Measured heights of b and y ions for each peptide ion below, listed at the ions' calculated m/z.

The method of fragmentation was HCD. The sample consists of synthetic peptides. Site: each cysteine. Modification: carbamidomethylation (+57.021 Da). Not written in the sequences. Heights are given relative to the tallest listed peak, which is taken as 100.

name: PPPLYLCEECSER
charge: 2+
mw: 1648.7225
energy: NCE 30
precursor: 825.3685
peaks:
  - [175.119, 3.2, "y1"]
  - [195.113, 5.0, "b2"]
  - [391.194, 0.9, "y3"]
  - [405.250, 2.7, "b4"]
  - [485.174, 0.3, "y7++"]
  - [541.716, 0.3, "y8++"]
  - [551.224, 2.5, "y4"]
  - [568.313, 2.0, "b5"]
  - [623.247, 1.1, "y9++"]
  - [679.789, 0.3, "y10++"]
  - [680.267, 2.9, "y5"]
  - [681.397, 1.1, "b6"]
  - [728.316, 15.9, "y11++"]
  - [776.842, 100.0, "y12++"]
  - [809.309, 2.9, "y6"]
  - [969.340, 11.4, "y7"]
  - [1082.424, 11.2, "y8"]
  - [1099.513, 0.3, "b9"]
  - [1245.487, 12.2, "y9"]
  - [1259.543, 0.2, "b10"]
  - [1358.572, 4.5, "y10"]
  - [1455.624, 21.2, "y11"]
  - [1552.677, 3.0, "y12"]

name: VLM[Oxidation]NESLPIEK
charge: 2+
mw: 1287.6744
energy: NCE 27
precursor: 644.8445
peaks:
  - [147.113, 43.3, "y1"]
  - [213.160, 40.6, "b2"]
  - [276.155, 21.9, "y2"]
  - [360.195, 19.9, "b3"]
  - [389.239, 10.4, "y3"]
  - [474.238, 7.8, "b4"]
  - [486.292, 81.4, "y4"]
  - [538.768, 62.0, "y9++"]
  - [595.310, 47.1, "y10++"]
  - [599.376, 12.8, "y5"]
  - [603.281, 12.6, "b5"]
  - [686.408, 100.0, "y6"]
  - [803.397, 13.4, "b7"]
  - [815.451, 19.5, "y7"]
  - [929.494, 42.8, "y8"]
  - [1076.529, 42.5, "y9"]

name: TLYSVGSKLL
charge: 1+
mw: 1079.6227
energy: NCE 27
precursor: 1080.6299
peaks:
  - [215.139, 10.0, "b2"]
  - [373.281, 17.0, "y3"]
  - [460.313, 18.6, "y4"]
  - [465.234, 8.9, "b4"]
  - [517.334, 35.4, "y5"]
  - [564.303, 12.6, "b5"]
  - [616.403, 12.4, "y6"]
  - [703.435, 18.7, "y7"]
  - [708.356, 12.5, "b7"]
  - [836.451, 33.4, "b8"]
  - [866.498, 19.2, "y8"]
  - [949.535, 100.0, "b9"]

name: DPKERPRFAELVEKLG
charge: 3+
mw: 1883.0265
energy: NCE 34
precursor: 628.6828
peaks:
  - [159.113, 2.1, "y3++"]
  - [189.123, 100.0, "y2"]
  - [213.087, 1.8, "b2"]
  - [317.218, 25.9, "y3"]
  - [341.182, 3.6, "b3"]
  - [440.243, 4.6, "b7++"]
  - [446.261, 3.6, "y4"]
  - [470.225, 3.2, "b4"]
  - [549.296, 2.4, "b9++"]
  - [613.817, 39.6, "b10++"]
  - [626.326, 4.7, "b5"]
  - [670.359, 45.4, "b11++"]
  - [719.894, 50.7, "b12++"]
  - [784.415, 96.0, "b13++"]
  - [848.462, 74.2, "b14++"]

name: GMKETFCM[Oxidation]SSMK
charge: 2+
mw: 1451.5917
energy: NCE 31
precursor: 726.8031
peaks:
  - [147.113, 35.4, "y1"]
  - [189.069, 10.0, "b2"]
  - [278.153, 17.3, "y2"]
  - [317.164, 12.4, "b3"]
  - [365.185, 13.7, "y3"]
  - [446.207, 67.5, "b4"]
  - [452.217, 25.0, "y4"]
  - [547.254, 20.2, "b5"]
  - [599.253, 20.2, "y5"]
  - [632.772, 85.8, "y10++"]
  - [759.283, 46.1, "y6"]
  - [906.352, 42.1, "y7"]
  - [1007.399, 100.0, "y8"]
  - [1136.442, 83.1, "y9"]
  - [1264.537, 17.8, "y10"]

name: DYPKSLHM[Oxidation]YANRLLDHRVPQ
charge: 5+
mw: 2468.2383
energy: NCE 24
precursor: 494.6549
peaks:
  - [147.076, 43.9, "y1"]
  - [244.129, 41.0, "y2"]
  - [279.098, 100.0, "b2"]
  - [318.682, 52.7, "y5++"]
  - [343.198, 14.8, "y3"]
  - [421.214, 37.9, "b7++"]
  - [440.249, 3.5, "y11+++"]
  - [489.280, 12.7, "y8++"]
  - [499.299, 24.6, "y4"]
  - [543.616, 66.8, "y13+++"]
  - [589.302, 26.8, "y14+++"]
  - [591.277, 4.8, "b5"]
  - [611.970, 35.2, "b15+++"]
  - [624.352, 7.2, "y10++"]
  - [636.358, 20.9, "y5"]
  - [656.007, 64.3, "y16+++"]
  - [659.871, 10.3, "y11++"]
  - [698.706, 29.2, "y17+++"]
  - [704.361, 5.8, "b6"]
  - [741.402, 16.8, "y12++"]
  - [814.920, 7.9, "y13++"]

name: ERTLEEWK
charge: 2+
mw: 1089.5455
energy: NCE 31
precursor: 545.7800
peaks:
  - [147.113, 28.1, "y1"]
  - [286.151, 2.7, "b2"]
  - [333.192, 45.7, "y2"]
  - [379.688, 0.2, "b6++"]
  - [387.199, 1.7, "b3"]
  - [462.235, 5.1, "y3"]
  - [472.727, 2.1, "b7++"]
  - [481.259, 13.2, "y7++"]
  - [500.283, 5.0, "b4"]
  - [591.277, 3.6, "y4"]
  - [629.325, 28.0, "b5"]
  - [704.361, 1.9, "y5"]
  - [758.368, 100.0, "b6"]
  - [805.409, 4.0, "y6"]
  - [944.447, 27.0, "b7"]

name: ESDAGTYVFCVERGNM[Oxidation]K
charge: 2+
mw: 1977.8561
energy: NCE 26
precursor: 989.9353
peaks:
  - [147.113, 6.8, "y1"]
  - [294.148, 9.2, "y2"]
  - [332.109, 13.1, "b3"]
  - [403.146, 11.2, "b4"]
  - [465.213, 6.0, "y4"]
  - [561.215, 15.9, "b6"]
  - [621.314, 22.9, "y5"]
  - [709.831, 13.8, "y11++"]
  - [724.278, 23.8, "b7"]
  - [750.356, 17.6, "y6"]
  - [760.355, 21.9, "y12++"]
  - [788.866, 28.8, "y13++"]
  - [823.347, 21.9, "b8"]
  - [824.385, 77.0, "y14++"]
  - [849.425, 19.0, "y7"]
  - [881.898, 17.1, "y15++"]
  - [916.883, 10.0, "b16++"]
  - [925.414, 15.8, "y16++"]
  - [1009.455, 61.0, "y8"]
  - [1156.524, 100.0, "y9"]
  - [1255.592, 60.1, "y10"]
  - [1418.656, 44.6, "y11"]
  - [1519.703, 7.2, "y12"]
  - [1576.725, 16.0, "y13"]
  - [1685.722, 7.9, "b15"]
  - [1832.758, 4.9, "b16"]

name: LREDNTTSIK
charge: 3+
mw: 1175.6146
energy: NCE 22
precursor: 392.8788
peaks:
  - [147.113, 61.2, "y1"]
  - [224.642, 9.0, "y4++"]
  - [260.197, 8.9, "y2"]
  - [270.192, 8.2, "b2"]
  - [275.166, 14.9, "y5++"]
  - [314.656, 13.1, "b5++"]
  - [347.229, 70.9, "y3"]
  - [365.180, 26.2, "b6++"]
  - [389.701, 13.0, "y7++"]
  - [448.277, 100.0, "y4"]
  - [514.262, 23.8, "b4"]
  - [532.273, 20.8, "y9++"]
  - [549.324, 23.4, "y5"]
  - [628.305, 60.5, "b5"]
  - [729.353, 14.3, "b6"]
  - [778.394, 8.8, "y7"]

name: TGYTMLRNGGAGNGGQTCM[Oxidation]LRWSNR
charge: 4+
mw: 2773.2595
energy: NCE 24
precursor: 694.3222
peaks:
  - [159.076, 17.7, "b2"]
  - [175.119, 3.7, "y1"]
  - [322.140, 13.9, "b3"]
  - [423.187, 5.5, "b4"]
  - [526.253, 3.6, "b10++"]
  - [532.577, 6.5, "y13+++"]
  - [554.228, 2.8, "b5"]
  - [561.772, 5.3, "b11++"]
  - [562.273, 5.5, "y4"]
  - [569.766, 2.4, "y8++"]
  - [590.282, 2.6, "b12++"]
  - [613.278, 3.3, "y17+++"]
  - [620.290, 8.4, "y9++"]
  - [647.304, 5.0, "b13++"]
  - [667.312, 4.1, "b6"]
  - [675.815, 4.6, "b14++"]
  - [684.319, 7.7, "y10++"]
  - [703.326, 19.8, "y19+++"]
  - [704.325, 3.9, "b15++"]
  - [712.830, 13.5, "y11++"]
  - [741.020, 41.8, "y20+++"]
  - [741.340, 58.1, "y12++"]
  - [784.700, 51.3, "y21+++"]
  - [798.362, 12.0, "y13++"]
  - [818.383, 100.0, "y22+++"]
  - [823.413, 2.5, "b7"]
  - [826.873, 22.2, "y14++"]
  - [862.391, 5.7, "y15++"]
  - [867.390, 7.5, "b24+++"]
  - [872.737, 32.3, "y23+++"]
  - [891.745, 19.2, "y24+++"]
  - [919.413, 10.9, "y17++"]
  - [937.456, 10.8, "b8"]
  - [976.434, 3.7, "y18++"]
  - [1051.499, 3.2, "b10"]
  - [1122.536, 4.3, "b11"]

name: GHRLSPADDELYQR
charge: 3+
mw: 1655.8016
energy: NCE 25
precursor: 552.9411
peaks:
  - [175.119, 9.8, "y1"]
  - [195.088, 7.4, "b2"]
  - [232.640, 0.8, "b4++"]
  - [233.624, 4.3, "y3++"]
  - [276.156, 13.8, "b5++"]
  - [290.166, 8.1, "y4++"]
  - [303.178, 20.3, "y2"]
  - [324.682, 16.8, "b6++"]
  - [351.189, 7.9, "b3"]
  - [354.687, 1.1, "y5++"]
  - [360.201, 46.8, "b7++"]
  - [412.201, 2.9, "y6++"]
  - [417.714, 55.7, "b8++"]
  - [464.273, 5.1, "b4"]
  - [466.241, 100.0, "y3"]
  - [469.714, 2.4, "y7++"]
  - [475.228, 55.6, "b9++"]
  - [539.749, 98.8, "b10++"]
  - [551.305, 47.9, "b5"]
  - [553.759, 37.7, "y9++"]
  - [579.325, 68.6, "y4"]
  - [596.291, 35.9, "b11++"]
  - [597.275, 4.7, "y10++"]
  - [677.823, 8.4, "b12++"]
  - [708.367, 29.8, "y5"]
  - [719.395, 15.9, "b7"]
  - [731.868, 12.8, "y12++"]
  - [741.852, 3.0, "b13++"]
  - [823.394, 34.2, "y6"]
  - [834.422, 14.1, "b8"]
  - [938.421, 38.2, "y7"]
  - [949.449, 11.2, "b9"]
  - [1009.458, 12.5, "y8"]
  - [1078.491, 20.1, "b10"]
  - [1106.511, 4.7, "y9"]
  - [1191.575, 3.4, "b11"]

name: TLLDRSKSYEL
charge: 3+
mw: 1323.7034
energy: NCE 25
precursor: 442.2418
peaks:
  - [132.102, 10.8, "y1"]
  - [215.139, 12.6, "b2"]
  - [499.251, 7.9, "y8++"]
  - [532.790, 3.1, "b9++"]
  - [555.793, 100.0, "y9++"]
  - [597.312, 6.1, "b10++"]
  - [612.335, 19.2, "y10++"]

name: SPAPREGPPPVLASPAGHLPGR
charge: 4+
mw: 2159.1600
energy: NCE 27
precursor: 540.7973
peaks:
  - [175.119, 7.8, "y1"]
  - [185.092, 18.4, "b2"]
  - [256.129, 13.6, "b3"]
  - [318.682, 3.7, "y6++"]
  - [329.193, 23.6, "y3"]
  - [348.177, 8.0, "b7++"]
  - [353.182, 6.4, "b4"]
  - [396.704, 52.1, "b8++"]
  - [402.727, 31.8, "y8++"]
  - [442.277, 8.7, "y4"]
  - [445.230, 43.8, "b9++"]
  - [446.243, 27.4, "y9++"]
  - [456.930, 16.6, "y14+++"]
  - [481.762, 32.7, "y10++"]
  - [489.281, 6.3, "y15+++"]
  - [493.756, 15.0, "b10++"]
  - [538.304, 53.6, "y11++"]
  - [543.291, 25.1, "b11++"]
  - [587.838, 24.0, "y12++"]
  - [599.833, 6.0, "b12++"]
  - [635.351, 7.6, "b13++"]
  - [635.687, 43.8, "y19+++"]
  - [636.358, 100.0, "y6"]
  - [636.365, 100.0, "y13++"]
  - [638.326, 4.6, "b6"]
  - [659.366, 51.1, "y20+++"]
  - [684.891, 51.8, "y14++"]
  - [695.347, 34.3, "b7"]
  - [707.395, 5.0, "y7"]
  - [792.400, 9.3, "b8"]
  - [804.448, 29.5, "y8"]
  - [891.480, 15.0, "y9"]
  - [962.517, 8.8, "y10"]
  - [1075.601, 4.6, "y11"]
  - [1085.574, 5.2, "b11"]

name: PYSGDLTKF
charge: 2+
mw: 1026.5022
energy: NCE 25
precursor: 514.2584
peaks:
  - [166.086, 36.4, "y1"]
  - [261.123, 37.5, "b2"]
  - [294.181, 18.2, "y2"]
  - [348.155, 7.3, "b3"]
  - [395.229, 7.4, "y3"]
  - [405.177, 2.6, "b4"]
  - [431.719, 7.4, "b8++"]
  - [465.732, 2.2, "y8++"]
  - [508.313, 8.7, "y4"]
  - [520.204, 15.0, "b5"]
  - [623.340, 1.4, "y5"]
  - [633.288, 7.7, "b6"]
  - [680.361, 10.3, "y6"]
  - [734.336, 24.6, "b7"]
  - [767.393, 100.0, "y7"]
  - [862.430, 15.5, "b8"]
  - [930.457, 47.6, "y8"]